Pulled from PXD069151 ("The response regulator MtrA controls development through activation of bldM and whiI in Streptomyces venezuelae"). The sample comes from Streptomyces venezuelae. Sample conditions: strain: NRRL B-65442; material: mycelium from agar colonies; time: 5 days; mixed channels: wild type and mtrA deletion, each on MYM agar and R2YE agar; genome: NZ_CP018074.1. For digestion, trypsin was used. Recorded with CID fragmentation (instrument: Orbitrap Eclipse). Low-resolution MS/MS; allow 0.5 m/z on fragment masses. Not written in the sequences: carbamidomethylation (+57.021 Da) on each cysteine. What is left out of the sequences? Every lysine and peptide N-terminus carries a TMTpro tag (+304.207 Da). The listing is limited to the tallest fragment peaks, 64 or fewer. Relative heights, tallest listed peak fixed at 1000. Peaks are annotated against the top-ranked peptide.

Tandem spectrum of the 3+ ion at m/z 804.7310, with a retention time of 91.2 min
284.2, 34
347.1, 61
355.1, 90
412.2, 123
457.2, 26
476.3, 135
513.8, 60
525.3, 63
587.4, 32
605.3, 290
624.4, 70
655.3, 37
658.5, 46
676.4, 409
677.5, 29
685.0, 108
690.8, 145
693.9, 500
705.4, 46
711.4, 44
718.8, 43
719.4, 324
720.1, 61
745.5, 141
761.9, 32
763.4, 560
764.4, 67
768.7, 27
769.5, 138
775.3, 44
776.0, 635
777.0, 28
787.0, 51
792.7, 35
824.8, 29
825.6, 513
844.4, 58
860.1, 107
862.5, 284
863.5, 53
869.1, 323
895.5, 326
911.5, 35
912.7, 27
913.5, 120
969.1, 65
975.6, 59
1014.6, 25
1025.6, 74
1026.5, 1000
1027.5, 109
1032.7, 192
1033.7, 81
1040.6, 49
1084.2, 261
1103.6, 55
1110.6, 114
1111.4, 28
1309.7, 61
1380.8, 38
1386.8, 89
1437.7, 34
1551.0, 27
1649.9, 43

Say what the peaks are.
347.1 [y(3)]; 476.3 [y(4)]; 605.3 [y(5)]; 676.4 [y(6)]; 763.4 [y(7)]; 862.5 [y(8)]; 975.6 [y(9)]; 1032.7 [y(10)]; 1103.6 [y(11)]; 1386.8 [y(14)]; 693.9 [y(14) 2+]; 913.5 [b(4)]; 1026.5 [b(5)]; 1309.7 [b(8)]; 1380.8 [b(9)]; 690.8 [b(9) 2+]; 1437.7 [b(10)]; 719.4 [b(10) 2+]; 1551.0 [b(11)]; 776.0 [b(11) 2+]; 1649.9 [b(12)]; 825.6 [b(12) 2+]; 869.1 [b(13) 2+]; 969.1 [b(15) 2+]; 1084.2 [b(17) 2+]; 587.4 [y(5)-H2O]; 658.5 [y(6)-H2O]; 745.5 [y(7)-H2O]; 844.4 [y(8)-H2O]; 1014.6 [y(10)-H2O]; 685.0 [y(14)-H2O 2+]; 860.1 [b(13)-H2O 2+]; 1110.6 [b(18)-H2O 2+]; 895.5 [b(14)-H2O 2+ or b(4)-H2O]; 677.5 [y(6) isotope]; 764.4 [y(7) isotope]; 863.5 [y(8) isotope]; 1027.5 [b(5) isotope]

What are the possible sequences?
WCFDIPGEAGLVSAEETAR
Match probability: 99%
Next best: none